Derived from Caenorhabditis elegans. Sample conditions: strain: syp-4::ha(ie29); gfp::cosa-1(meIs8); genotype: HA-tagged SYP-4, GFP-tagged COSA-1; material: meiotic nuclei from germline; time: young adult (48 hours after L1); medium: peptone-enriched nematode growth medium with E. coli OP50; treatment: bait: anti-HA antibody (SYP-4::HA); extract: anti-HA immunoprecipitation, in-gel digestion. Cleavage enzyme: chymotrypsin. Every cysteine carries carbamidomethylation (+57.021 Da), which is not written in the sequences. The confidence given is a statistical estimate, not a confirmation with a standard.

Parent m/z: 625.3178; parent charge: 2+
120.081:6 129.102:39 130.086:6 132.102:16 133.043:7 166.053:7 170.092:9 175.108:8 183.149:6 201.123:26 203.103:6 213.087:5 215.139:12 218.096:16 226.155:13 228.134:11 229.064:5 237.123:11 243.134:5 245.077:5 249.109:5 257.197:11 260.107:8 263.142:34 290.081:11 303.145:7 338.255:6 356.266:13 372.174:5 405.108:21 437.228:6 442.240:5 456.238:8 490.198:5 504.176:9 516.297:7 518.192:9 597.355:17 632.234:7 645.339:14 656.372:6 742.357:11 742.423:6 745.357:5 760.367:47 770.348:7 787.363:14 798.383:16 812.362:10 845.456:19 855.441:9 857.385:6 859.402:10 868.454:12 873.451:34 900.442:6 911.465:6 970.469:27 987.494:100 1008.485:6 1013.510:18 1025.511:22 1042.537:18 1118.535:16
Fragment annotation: 132.102 y1; 133.043 C(cam) immonium; 228.134 int(LN); 245.077 int(ED); 257.197 b2; 260.107 int(VC); 263.142 y2; 290.081 int(CE); 338.255 b3-H2O; 356.266 b3; 372.174 b6-NH3^2+; 405.108 int(CED); 437.228 b7^2+; 504.176 int(VCED); 516.297 b4; 518.192 int(CEDL); 645.339 b5; 742.357 b6-H2O; 760.367 b6; 845.456 a7; 855.441 b7-H2O; 873.451 b7; 970.469 b8-NH3; 987.494 b8; 1118.535 b9
Ranked matches:
1. KKVCEDLNML [high]
Modifications: only the fixed ones
Formula: C52H92N14O17S2
Calculated mass: 1248.6206 Da
Mass error: +0.3 ppm
Matched intensity: 53%
Cleavages seen: 8 of 9
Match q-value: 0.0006
Source protein: Propionyl-CoA carboxylase beta chain, mitochondrial (pccb-1, Q20676)
Measured neutral mass: 1248.621 Da